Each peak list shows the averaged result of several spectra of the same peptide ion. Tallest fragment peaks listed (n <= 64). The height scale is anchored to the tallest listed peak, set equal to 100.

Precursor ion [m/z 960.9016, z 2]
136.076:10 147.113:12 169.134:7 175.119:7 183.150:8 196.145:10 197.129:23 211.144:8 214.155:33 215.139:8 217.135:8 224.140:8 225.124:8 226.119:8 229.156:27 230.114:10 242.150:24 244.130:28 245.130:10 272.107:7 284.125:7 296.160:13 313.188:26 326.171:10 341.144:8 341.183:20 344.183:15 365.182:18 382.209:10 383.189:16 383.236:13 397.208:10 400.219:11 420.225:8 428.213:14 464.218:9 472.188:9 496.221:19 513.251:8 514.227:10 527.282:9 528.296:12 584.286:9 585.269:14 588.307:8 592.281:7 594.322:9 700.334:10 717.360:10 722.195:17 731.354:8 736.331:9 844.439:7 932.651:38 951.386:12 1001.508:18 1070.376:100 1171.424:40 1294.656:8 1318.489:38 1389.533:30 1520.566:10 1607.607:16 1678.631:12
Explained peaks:
m/z 214.16: a2
m/z 313.19: b3
m/z 242.15: b2
m/z 383.19: b4-NH3
m/z 585.27: b6-NH3
m/z 296.16: b3-NH3
m/z 147.11: y1
m/z 400.22: b4
m/z 382.21: b4-H2O
m/z 584.29: b6-H2O
m/z 464.22: y4
m/z 736.33: y7
m/z 224.14: b2-H2O
m/z 513.25: b5-H2O
m/z 731.35: b7-H2O
m/z 225.12: b2-NH3
m/z 592.28: y5
First choice: QLASMAFTP[Oxidation]C[Cysteinyl]GSQDMAK (favoured); QLASMAFTPC[Cysteinyl]GSQDM[Oxidation]AK (outside chance)
Positional isomers that this scan does not fully resolve.

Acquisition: In terms of species, the sample is from Escherichia coli. MS/MS fragmentation: HCD.